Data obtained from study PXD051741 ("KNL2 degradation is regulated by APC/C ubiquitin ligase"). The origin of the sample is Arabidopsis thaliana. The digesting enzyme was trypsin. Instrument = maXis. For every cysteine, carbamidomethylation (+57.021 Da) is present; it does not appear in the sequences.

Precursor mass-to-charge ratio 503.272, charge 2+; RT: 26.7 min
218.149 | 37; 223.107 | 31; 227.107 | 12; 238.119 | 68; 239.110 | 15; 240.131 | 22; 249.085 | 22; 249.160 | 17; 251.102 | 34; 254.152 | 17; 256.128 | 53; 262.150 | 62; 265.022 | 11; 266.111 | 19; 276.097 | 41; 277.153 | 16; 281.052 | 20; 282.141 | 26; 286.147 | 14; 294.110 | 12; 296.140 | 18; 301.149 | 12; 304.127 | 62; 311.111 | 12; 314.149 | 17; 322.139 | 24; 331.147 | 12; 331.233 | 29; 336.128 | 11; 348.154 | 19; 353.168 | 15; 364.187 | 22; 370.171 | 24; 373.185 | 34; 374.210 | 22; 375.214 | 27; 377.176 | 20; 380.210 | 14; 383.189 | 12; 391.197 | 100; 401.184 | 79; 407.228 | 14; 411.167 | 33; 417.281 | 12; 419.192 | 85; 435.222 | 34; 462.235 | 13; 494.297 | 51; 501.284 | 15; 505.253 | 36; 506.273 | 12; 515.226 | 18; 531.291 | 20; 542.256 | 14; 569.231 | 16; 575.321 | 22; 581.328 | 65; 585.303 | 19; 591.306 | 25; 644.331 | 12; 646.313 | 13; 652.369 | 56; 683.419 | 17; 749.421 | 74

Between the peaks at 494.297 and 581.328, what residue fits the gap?
The residue matching the gap of 87.031 is serine (S), residue mass 87.032.

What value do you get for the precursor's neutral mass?
Computed: 1004.529 Da. Method: (m/z − 1.00728) × 2.

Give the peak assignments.
* 218.149 = y2
* 239.110 = b3-H2O
* 331.233 = y3
* 375.214 = y7 2+
* 494.297 = y4
* 581.328 = y5
* 652.369 = y6
* 749.421 = y7

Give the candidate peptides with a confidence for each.
* AANPASYIAK (firm)